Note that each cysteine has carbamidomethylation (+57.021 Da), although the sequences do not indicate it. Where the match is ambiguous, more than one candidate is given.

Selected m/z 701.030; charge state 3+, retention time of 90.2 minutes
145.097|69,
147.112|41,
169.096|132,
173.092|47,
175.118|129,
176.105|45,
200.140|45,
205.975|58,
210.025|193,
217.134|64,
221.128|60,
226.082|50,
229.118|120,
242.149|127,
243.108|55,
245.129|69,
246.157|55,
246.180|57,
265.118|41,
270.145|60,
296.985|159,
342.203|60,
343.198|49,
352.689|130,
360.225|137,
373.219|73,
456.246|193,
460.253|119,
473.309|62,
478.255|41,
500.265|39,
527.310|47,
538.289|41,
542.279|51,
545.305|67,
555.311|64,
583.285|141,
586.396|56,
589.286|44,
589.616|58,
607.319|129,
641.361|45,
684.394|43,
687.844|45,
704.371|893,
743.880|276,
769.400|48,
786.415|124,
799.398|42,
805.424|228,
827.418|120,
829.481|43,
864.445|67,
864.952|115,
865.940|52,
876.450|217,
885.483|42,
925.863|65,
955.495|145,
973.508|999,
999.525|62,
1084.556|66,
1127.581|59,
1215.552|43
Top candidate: TAKPFPGSVNQPATPFSPTR at M+1
ID confidence: more likely than not, 75%
Could also be: TAKPFPGSVNQ(deam)PATPFSPTR, less likely, 15%
Protein: Synaptopodin-2 (SYNPO2, Q9UMS6)
Protein's organism: Homo sapiens
Precursor neutral mass: 2100.068 Da (M+1 peak)
Matched peaks (top candidate): a2 145.097, int PA 169.096, b2 173.092, y1 175.118, int AK 200.140, int PF-CO 217.134, int NQ 243.108, int PF 245.129, int PAT 270.145, y6^2 352.689, y3 373.219, y4 460.253, y9-H2O^2 478.255, b10^2 500.265, y10-H2O^2 542.279, b5 545.305, int PGSVNQ 583.285, y5 607.319, y6 704.371, b8 786.415, y7 805.424, b17^2 864.445, b17^2 iso1 864.952, y8 876.450, b9 885.483, y9-H2O 955.495, y9 973.508, b10 999.525, b11 1127.581

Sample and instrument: The sample was sourced from Homo sapiens. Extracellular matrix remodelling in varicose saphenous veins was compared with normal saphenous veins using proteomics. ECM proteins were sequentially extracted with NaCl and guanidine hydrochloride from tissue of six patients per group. Experimental condition: material: saphenous vein tissue; clinical group: varicose vein; extract: 4 M guanidine hydrochloride extract. Digestion protease: trypsin. The method of fragmentation was HCD.